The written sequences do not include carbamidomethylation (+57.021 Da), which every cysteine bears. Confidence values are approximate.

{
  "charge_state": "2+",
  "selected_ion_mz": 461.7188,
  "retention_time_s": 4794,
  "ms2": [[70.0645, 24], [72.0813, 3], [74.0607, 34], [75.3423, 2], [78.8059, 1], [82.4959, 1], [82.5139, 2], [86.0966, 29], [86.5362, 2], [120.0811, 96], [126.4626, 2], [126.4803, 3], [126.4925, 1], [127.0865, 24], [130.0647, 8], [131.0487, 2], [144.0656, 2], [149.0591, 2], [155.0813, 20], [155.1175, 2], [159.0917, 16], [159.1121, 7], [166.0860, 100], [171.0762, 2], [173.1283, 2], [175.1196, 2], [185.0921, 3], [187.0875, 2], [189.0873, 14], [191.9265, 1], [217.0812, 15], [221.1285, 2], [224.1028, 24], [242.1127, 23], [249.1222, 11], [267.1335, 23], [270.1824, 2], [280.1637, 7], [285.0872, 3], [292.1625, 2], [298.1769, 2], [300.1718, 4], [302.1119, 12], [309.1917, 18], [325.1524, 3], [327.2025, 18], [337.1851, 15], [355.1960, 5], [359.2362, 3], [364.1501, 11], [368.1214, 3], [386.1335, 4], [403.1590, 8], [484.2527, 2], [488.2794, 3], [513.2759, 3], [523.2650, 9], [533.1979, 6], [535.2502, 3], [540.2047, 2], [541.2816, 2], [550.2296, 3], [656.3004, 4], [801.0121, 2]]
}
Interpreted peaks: 166.0860 y1 +F | 267.1335 y2 +T | 155.0813 b2 +GP | 242.1127 b3 +S | 355.1960 b4 +I | 541.2816 b5 +W | 656.3004 b6 +D | 249.1222 y2-H2O | 364.1501 y3-H2O | 550.2296 y4-H2O | 224.1028 b3-H2O | 337.1851 b4-H2O | 523.2650 b5-H2O | 127.0865 a2 | 327.2025 a4 | 185.0921 internal-PS | 189.0873 internal-DT-CO | 217.0812 internal-DT | 280.1637 internal-PSI-H2O | 298.1769 internal-PSI | 300.1718 internal-IW | 302.1119 internal-WD | 403.1590 internal-WDT | 484.2527 internal-PSIW | 70.0645 Imm-P | 74.0607 Imm-T | 86.0966 Imm-L/I | 120.0811 Imm-F | 159.0917 Imm-W
Candidate: GPSIWDTF (very high)
Modified residues: none
Molecular formula: C44H59N9O13
Calculated mass: 921.4232 Da
Error: -0.2 ppm
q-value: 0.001
Protein: beta-glucosidase (SMACR_02293, A0A8S8ZHS7)
Organism: Sordaria macrospora
Cleavage: one end was not made by the enzyme

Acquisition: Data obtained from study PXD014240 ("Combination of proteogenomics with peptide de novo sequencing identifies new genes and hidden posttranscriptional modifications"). The sample was sourced from Sordaria macrospora. Recorded for this sample: strain: R19027 (wild type); genotype: wild type; genome: PRJNA391581; material: mycelium; time: 7 days; medium: BMM liquid medium; method: trypsin digestion, pH 8. Digest: trypsin.